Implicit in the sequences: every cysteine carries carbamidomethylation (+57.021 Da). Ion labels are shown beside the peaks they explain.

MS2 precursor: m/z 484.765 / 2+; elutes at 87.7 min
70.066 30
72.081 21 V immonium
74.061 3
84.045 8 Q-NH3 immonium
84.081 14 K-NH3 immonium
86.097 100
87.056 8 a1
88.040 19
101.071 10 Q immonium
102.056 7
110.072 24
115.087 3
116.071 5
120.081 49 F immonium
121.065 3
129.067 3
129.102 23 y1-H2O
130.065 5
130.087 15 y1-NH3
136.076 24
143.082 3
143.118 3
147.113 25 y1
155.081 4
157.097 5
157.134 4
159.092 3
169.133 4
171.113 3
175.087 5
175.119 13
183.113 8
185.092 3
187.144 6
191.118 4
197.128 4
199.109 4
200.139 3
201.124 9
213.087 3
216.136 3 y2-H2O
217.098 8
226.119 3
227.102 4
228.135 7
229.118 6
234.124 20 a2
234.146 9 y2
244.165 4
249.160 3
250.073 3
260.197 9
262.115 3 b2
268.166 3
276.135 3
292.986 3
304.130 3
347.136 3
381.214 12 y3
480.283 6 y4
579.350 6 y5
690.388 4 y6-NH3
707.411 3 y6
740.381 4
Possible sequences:
* NFQVVFSK (prob. 99%)
Molecular formula: C46H69N11O12 | Matched intensity: 39% | Protein match: PX domain-containing protein (snx-1, Q9GYJ9) | Protein's organism: Caenorhabditis elegans | Measured neutral mass: 967.515 Da | Residues the ladder does not order: N1-F2

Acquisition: The study's record names Caenorhabditis elegans and Homo sapiens. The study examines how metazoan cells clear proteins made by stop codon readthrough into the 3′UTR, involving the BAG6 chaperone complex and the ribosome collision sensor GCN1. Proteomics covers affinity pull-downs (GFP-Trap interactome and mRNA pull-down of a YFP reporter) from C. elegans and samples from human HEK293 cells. Digest: trypsin. Instrument: Q Exactive HF, HCD.